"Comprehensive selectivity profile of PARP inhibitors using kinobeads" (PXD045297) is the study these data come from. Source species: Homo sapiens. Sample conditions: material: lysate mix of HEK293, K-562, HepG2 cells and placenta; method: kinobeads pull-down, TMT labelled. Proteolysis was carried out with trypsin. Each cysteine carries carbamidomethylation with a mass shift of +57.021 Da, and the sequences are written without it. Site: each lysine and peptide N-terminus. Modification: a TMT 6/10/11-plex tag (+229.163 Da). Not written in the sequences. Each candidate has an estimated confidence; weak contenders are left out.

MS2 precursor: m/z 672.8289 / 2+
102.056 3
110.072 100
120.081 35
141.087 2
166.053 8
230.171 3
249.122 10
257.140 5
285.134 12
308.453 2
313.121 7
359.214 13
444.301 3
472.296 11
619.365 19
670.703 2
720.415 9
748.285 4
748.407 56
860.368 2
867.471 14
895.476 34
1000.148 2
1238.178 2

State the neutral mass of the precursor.
1343.643 Da; that is (m/z − 1.00728) times 2.

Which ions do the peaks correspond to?
166.053 → y1
313.121 → y2
359.214 → b1
472.296 → b2
619.365 → b3
748.407 → b4
895.476 → b5
249.122 → y2-CH4SO
444.301 → a2
720.415 → a4
257.140 → internal-FH-CO
285.134 → internal-FH
102.056 → imm(E)
110.072 → imm(H)
120.081 → imm(F)
230.171 → cleaved tag

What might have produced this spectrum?
#1 ELFEFHFM(+15.99) | very high, 99%

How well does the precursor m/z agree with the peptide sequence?
Since the calculated m/z is 672.8284, the error works out to +0.7 ppm.

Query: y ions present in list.
y1 and y2.

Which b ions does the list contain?
b1, b2, b3, b4 and b5.